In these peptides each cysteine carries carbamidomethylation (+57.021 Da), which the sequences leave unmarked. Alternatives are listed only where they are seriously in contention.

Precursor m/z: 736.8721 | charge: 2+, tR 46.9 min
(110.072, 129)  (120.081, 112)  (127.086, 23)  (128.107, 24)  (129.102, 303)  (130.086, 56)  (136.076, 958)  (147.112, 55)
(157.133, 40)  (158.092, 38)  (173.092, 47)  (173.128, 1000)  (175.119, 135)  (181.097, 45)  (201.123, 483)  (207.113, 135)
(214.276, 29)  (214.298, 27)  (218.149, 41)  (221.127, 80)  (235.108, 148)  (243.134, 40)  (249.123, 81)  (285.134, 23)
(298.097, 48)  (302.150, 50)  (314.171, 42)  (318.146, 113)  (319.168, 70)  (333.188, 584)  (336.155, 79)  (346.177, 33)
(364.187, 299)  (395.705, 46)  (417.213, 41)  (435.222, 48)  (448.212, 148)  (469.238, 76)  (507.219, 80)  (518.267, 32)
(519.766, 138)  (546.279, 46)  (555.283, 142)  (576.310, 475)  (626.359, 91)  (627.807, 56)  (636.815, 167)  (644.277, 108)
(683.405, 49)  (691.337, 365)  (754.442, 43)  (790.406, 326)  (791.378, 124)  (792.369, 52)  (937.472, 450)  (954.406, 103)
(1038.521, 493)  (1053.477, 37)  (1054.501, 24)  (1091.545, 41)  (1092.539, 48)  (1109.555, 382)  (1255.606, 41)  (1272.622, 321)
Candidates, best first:
#1 SIYATFVDKDTGR: almost certain
Modifications: none | Calculated mass: 1471.7307 Da | Share of listed intensity explained: 82% | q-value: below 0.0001 | Observed mass: 1471.730 Da | Order not shown by the fragments: S1-I2, T11-G12
Identified fragments: y1 (175.12), y3 (333.19), y4 (448.21), y5 (576.31), y6 (691.34), y7 (790.41), y7^2 (395.71), y8 (937.47), y8^2 (469.24), y9 (1038.52), y9^2 (519.77), y10 (1109.56), y10^2 (555.28), y11 (1272.62), y11^2 (636.82), b2 (201.12), b3 (364.19), b4 (435.22), y1-17 (158.09), y10-18 (1091.55), y10-17 (1092.54), y10-18^2 (546.28), y11-17 (1255.61), y11-18^2 (627.81), b4-18 (417.21), b5-18 (518.27), a2 (173.13), int(AT) (173.09), int(YA-28) (207.11), int(TF-28) (221.13), int(YA) (235.11), int(TF) (249.12), int(YAT-18) (318.15), int(YAT) (336.16), immonium F (120.08), immonium Y (136.08)

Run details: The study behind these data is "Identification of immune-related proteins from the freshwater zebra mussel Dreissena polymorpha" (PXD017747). The sample was taken from Dreissena polymorpha. Digestion: trypsin. Acquisition instrument: Q Exactive HF.